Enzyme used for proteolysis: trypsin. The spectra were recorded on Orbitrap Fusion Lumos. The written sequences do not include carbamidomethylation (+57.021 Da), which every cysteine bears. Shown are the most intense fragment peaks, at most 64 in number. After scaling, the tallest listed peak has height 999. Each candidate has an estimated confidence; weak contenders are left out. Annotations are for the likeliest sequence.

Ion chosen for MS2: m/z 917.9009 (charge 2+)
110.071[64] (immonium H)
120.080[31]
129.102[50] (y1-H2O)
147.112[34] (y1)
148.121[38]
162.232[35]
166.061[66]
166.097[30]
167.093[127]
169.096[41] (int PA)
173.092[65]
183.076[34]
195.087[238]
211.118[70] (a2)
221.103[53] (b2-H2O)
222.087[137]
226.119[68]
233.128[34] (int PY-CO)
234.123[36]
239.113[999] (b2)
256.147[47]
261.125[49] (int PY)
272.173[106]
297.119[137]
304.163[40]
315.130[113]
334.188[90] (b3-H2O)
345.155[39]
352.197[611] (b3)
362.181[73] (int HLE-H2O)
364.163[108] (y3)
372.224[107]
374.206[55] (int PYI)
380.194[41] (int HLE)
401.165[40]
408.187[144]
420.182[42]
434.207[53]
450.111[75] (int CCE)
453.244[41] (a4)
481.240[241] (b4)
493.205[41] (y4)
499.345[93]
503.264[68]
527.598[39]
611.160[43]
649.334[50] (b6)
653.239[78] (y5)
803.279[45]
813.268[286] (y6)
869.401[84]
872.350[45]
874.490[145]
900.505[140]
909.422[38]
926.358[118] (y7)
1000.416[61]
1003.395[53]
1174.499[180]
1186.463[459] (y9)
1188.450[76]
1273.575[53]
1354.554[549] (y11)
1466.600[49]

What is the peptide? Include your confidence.
THLEPAPYICCECGK [99%]

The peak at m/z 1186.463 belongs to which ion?
m/z 1186.463 is assigned as y9, that is, the last 9 residues (PYICCECGK), charge 1+.

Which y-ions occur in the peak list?
y1, y3, y4, y5, y6, y7, y9 and y11.

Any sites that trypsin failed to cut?
Count: 0.